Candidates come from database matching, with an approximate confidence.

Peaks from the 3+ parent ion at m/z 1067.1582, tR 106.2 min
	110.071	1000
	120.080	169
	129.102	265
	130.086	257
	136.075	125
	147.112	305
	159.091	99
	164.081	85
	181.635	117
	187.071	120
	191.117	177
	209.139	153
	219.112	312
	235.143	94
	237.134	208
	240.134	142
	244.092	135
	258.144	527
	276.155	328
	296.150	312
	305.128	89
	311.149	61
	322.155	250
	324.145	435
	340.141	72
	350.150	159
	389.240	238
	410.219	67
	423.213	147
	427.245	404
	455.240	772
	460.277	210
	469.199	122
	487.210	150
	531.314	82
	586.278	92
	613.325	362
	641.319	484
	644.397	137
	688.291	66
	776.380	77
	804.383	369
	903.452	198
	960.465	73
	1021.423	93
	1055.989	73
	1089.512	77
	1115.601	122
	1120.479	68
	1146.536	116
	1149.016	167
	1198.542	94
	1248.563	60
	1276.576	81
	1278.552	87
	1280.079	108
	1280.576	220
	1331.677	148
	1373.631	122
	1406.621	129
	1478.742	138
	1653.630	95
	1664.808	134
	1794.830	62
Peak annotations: 147.11 -> y1 +K, 276.16 -> y2 +E, 389.24 -> y3 +L, 460.28 -> y4 +A, 531.31 -> y5 +A, 644.40 -> y6 +L, 1115.60 -> y10, 1331.68 -> y12 +SE, 1478.74 -> y13 +F, 1664.81 -> y15 +GE, 1055.99 -> y19 2+, 1149.02 -> y21 2+ +GE, 1198.54 -> y22 2+ +V, 1280.08 -> y23 2+ +Y, 219.11 -> b2 +AF, 455.24 -> b4 +VH, 641.32 -> b5 +W, 804.38 -> b6 +Y, 903.45 -> b7 +V, 960.47 -> b8 +G, 1089.51 -> b9 +E, 1146.54 -> b10 +G, 1406.62 -> b12 +ME, 1278.55 -> b22 2+, 129.10 -> y1-H2O, 130.09 -> y1-NH3, 258.14 -> y2-H2O, 191.12 -> a2, 427.25 -> a4, 613.33 -> a5, 187.07 -> int. GE, 209.14 -> int. VH-CO, 237.13 -> int. VH, 244.09 -> int. GEG, 296.15 -> int. HW-CO, 322.16 -> int. WY-CO, 324.15 -> int. HW, 350.15 -> int. WY, 423.21 -> int. VHW, 487.21 -> int. HWY, 586.28 -> int. VHWY, 110.07 -> immonium H, 120.08 -> immonium F, 136.08 -> immonium Y, 159.09 -> immonium W, 1280.58 -> y23 2+ iso1
First choice: AFVHWYVGEGMEEGEFSEAREDLAALEK 0.99
Mods: none
Intensity explained: 87%

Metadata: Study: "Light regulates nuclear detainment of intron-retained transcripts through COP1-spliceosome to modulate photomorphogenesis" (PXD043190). The sample under study is from Arabidopsis thaliana. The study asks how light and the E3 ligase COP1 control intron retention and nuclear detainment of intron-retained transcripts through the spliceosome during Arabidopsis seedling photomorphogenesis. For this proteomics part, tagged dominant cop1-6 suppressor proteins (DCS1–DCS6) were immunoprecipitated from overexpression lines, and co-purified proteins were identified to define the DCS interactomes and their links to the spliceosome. Experimental condition: genotype: DCS3 overexpression (HA tag); treatment: immunoprecipitation bait DCS3 (HA tag). Enzyme used for proteolysis: trypsin. MS/MS on Orbitrap Fusion, fragmentation by HCD.